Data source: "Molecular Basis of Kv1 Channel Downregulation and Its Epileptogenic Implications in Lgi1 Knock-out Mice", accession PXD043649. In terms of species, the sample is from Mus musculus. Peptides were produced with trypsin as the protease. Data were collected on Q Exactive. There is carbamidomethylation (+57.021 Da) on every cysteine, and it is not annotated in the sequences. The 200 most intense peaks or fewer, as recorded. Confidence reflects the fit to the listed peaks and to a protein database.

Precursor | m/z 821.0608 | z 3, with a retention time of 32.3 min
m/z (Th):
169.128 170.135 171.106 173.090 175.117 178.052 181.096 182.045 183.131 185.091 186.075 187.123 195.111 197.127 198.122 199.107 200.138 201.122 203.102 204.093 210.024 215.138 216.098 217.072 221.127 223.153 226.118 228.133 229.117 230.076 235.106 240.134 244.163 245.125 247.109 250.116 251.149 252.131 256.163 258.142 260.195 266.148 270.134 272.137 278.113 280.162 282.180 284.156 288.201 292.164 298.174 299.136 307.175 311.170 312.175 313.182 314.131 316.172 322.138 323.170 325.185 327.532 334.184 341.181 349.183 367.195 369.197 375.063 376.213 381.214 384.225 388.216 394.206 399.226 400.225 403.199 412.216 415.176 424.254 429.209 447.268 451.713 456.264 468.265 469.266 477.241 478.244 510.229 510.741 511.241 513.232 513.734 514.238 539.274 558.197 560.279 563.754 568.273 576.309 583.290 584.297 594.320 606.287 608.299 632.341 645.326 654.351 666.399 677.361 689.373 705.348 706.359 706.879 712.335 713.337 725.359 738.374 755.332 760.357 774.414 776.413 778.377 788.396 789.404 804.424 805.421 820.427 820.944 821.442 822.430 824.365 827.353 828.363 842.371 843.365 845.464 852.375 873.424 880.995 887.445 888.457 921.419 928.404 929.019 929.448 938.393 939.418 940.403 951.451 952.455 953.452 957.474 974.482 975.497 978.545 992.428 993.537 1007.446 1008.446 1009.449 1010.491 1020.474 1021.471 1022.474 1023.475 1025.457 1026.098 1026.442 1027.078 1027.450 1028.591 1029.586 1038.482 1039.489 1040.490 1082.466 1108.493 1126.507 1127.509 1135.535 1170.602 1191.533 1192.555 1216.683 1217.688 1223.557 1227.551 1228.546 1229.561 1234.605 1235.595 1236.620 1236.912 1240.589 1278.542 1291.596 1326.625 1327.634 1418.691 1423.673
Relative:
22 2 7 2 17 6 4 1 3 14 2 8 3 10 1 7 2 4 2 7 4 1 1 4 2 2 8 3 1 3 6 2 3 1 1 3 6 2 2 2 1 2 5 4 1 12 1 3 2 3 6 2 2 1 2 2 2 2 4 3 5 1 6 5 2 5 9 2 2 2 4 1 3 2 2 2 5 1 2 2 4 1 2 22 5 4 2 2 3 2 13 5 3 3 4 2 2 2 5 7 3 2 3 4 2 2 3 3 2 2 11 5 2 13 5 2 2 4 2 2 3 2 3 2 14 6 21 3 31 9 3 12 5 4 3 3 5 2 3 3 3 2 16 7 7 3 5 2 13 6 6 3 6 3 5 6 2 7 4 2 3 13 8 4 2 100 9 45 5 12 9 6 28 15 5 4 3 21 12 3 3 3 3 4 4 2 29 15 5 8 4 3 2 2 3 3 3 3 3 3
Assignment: VPHLEEVM[+15.9949]SPVTTPTDEDVGHR
Reliability: 99%
PTMs: oxidation on M8 | Elemental formula: C104H165N29O38S | Mass error: +0.6 ppm | Backbone bonds with an ion: 20 of 21 | Protein: Protein Aster-B (Gramd1b, Q80TI0) | Position in protein: 573-594 | Taxon: Mus musculus | Precursor neutral mass: 2460.161 Da | Order not shown by the fragments: V1-P2
Peaks accounted for:
  175.12 y_1+
  312.18 y_2+
  369.20 y_3+
  468.27 y_4+
  583.29 y_5+
  712.34 y_6+
  827.35 y_7+
  928.40 y_8+
  1025.46 y_9+
  513.23 y_9++
  1126.51 y_10+
  563.75 y_10++
  1227.55 y_11+
  1326.63 y_12+
  1423.67 y_13+
  197.13 b_2+
  334.18 b_3+
  447.27 b_4+
  576.31 b_5+
  705.35 b_6+
  804.42 b_7+
  951.45 b_8+
  1038.48 b_9+
  1135.54 b_10+
  568.27 b_10++
  1234.61 b_11+
  1007.45 y_9-H2O+
  1108.49 y_10-H2O+
  316.17 b_3-H2O+
  974.48 b_9-CH4SO+
  1020.47 b_9-H2O+
  510.74 b_9-H2O++
  1170.60 b_11-CH4SO+
  1418.69 b_13-H2O+
  677.36 a_6+
  1010.49 a_9+
  181.10 int. TP-H2O
  185.09 int. SP
  199.11 int. TP
  201.12 int. VT
  203.10 int. TT
  223.15 int. HL-CO
  229.12 int. EV
  247.11 int. VM[+15.9949]
  251.15 int. HL
  266.15 int. SPV-H2O
  280.16 int. PVT-H2O
  284.16 int. SPV
  298.17 int. PVT
  314.13 int. PTD
  415.18 int. TPTD
  477.24 int. PHLE
  558.20 int. PTDED
  606.29 int. PHLEE
  469.27 y_4+ 13C
  478.24 int. PHLE 13C
  511.24 b_9-H2O++ 13C
  513.73 y_9++ 13C
  514.24 y_9++ 13C2
  584.30 y_5+ 13C
  713.34 y_6+ 13C
  805.42 b_7+ 13C
  828.36 y_7+ 13C
  952.46 b_8+ 13C
  953.45 b_8+ 13C2
  1008.45 y_9-H2O+ 13C
  1009.45 y_9-H2O+ 13C2
  1021.47 b_9-H2O+ 13C
  1022.47 b_9-H2O+ 13C2
  1023.48 b_9-H2O+ 13C3
  1039.49 b_9+ 13C
  1040.49 b_9+ 13C2
  1127.51 y_10+ 13C
  1228.55 y_11+ 13C
  1327.63 y_12+ 13C